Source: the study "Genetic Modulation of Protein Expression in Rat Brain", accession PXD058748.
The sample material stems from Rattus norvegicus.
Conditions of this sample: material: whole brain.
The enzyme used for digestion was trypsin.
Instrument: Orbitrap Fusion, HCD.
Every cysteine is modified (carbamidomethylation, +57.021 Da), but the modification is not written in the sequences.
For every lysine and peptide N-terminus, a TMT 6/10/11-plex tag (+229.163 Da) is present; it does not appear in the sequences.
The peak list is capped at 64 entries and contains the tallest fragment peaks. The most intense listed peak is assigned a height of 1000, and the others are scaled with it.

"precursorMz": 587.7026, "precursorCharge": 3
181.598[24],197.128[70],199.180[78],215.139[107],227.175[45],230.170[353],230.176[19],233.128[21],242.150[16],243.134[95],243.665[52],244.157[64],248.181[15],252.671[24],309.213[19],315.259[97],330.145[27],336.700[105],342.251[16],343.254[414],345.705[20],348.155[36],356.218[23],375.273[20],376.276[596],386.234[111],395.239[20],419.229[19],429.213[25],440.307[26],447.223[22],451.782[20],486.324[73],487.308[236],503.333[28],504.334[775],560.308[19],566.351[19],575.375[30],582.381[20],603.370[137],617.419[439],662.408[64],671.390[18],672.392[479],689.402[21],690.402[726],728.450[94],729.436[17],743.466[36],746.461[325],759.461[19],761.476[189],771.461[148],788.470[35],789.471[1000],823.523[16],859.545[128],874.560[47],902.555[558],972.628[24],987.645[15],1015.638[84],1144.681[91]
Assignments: 376.276 y(1) +K, 504.334 y(2) +Q, 252.671 y(2)²⁺, 617.419 y(3) +I, 309.213 y(3)²⁺, 746.461 y(4) +E, 859.545 y(5) +L, 972.628 y(6) +L, 343.254 b(1) +L, 440.307 b(2) +P, 603.370 b(3) +Y, 690.402 b(4) +S, 789.471 b(5) +V, 902.555 b(6) +L, 1015.638 b(7) +L, 1144.681 b(8) +E, 486.324 y(2)-H2O, 487.308 y(2)-NH3, 244.157 y(2)-NH3²⁺, 728.450 y(4)-H2O, 729.436 y(4)-NH3, 672.392 b(4)-H2O, 771.461 b(5)-H2O, 315.259 a(1), 575.375 a(3), 662.408 a(4), 761.476 a(5), 874.560 a(6), 987.645 a(7), 199.180 int LL-CO, 215.139 int LE-CO, 227.175 int LL, 242.150 int IQ, 243.134 int LE, 330.145 int PYS-H2O, 348.155 int PYS, 356.218 int LLE, 447.223 int PYSV, 560.308 int PYSVL, 230.170 whole tag
Match: LPYSVLLEIQK
ID confidence: 99%
Next best: none close
Modifications: only the fixed ones
Chemical formula: C78[13C]8H143N15[15N]2O21
Calculated mass: 1760.0854 Da
Precursor mass error: +0.4 ppm
Bond coverage: 10 of 10
Residues the ladder does not order: none